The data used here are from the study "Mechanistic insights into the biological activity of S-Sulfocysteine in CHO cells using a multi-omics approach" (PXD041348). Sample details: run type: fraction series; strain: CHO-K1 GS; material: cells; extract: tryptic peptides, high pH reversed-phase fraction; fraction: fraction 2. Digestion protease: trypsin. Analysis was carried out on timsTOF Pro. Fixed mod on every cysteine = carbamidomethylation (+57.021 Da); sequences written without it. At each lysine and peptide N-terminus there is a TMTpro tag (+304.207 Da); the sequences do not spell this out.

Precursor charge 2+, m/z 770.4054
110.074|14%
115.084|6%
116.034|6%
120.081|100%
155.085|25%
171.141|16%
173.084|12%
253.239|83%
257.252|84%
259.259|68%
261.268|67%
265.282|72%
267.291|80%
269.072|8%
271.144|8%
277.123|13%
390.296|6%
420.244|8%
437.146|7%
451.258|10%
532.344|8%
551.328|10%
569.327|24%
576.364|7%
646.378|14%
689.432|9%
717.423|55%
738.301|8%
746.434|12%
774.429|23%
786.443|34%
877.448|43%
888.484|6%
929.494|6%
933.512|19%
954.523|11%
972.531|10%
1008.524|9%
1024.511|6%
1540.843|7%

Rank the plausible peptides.
INNACFEAVVV (prob. 0.90)

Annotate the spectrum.
Imm-F: 120.081
a1: 390.296
CFE internal: 437.146
b2: 532.344
b3: 646.378
b4: 717.423
b5: 877.448
b6: 1024.511

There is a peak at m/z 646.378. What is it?
m/z 646.378, ion b3, the first 3 residues (INN), charge 1+.

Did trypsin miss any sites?
Missed cleavages: none.